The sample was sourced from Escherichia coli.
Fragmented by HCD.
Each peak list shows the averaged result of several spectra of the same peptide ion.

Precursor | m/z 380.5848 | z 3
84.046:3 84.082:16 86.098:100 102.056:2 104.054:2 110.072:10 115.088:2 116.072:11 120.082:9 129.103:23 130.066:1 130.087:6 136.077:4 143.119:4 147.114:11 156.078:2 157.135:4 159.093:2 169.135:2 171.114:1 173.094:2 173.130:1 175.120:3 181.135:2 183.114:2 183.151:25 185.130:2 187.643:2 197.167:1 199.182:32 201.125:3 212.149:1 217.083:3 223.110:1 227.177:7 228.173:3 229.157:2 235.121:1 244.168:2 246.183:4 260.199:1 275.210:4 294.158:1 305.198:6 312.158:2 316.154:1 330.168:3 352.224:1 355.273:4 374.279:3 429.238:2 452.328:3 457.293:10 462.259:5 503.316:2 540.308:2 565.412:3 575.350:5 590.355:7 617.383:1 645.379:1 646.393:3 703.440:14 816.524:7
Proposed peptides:
- IIPLLSEVKK (confidence 99%)
Elemental formula: C54H98N12O14 | Calculated monoisotopic mass: 1138.7325 Da | Matched intensity: 68% | Residues whose order the peaks leave open: S6-E7
Peak assignments: y1 = 147.11, y2 = 275.21, y3 = 374.28, y3++ = 187.64, y5 = 590.36, y6 = 703.44, y6++ = 352.22, y7 = 816.52, y8++ = 457.29, y8+++ = 305.20, b2 = 227.18, y1-H2O = 129.10, y1-NH3 = 130.09, a2 = 199.18, LS-CO internal = 173.13, LS-H2O internal = 183.11, LS internal = 201.13, SE internal = 217.08, VK internal = 228.17, LSE-H2O internal = 312.16, SEV internal = 316.15, LSE internal = 330.17, LSEV internal = 429.24, PLLSE internal = 540.31, immonium E-H2O = 84.05, immonium K-NH3 = 84.08, immonium L/I = 86.10, immonium E = 102.06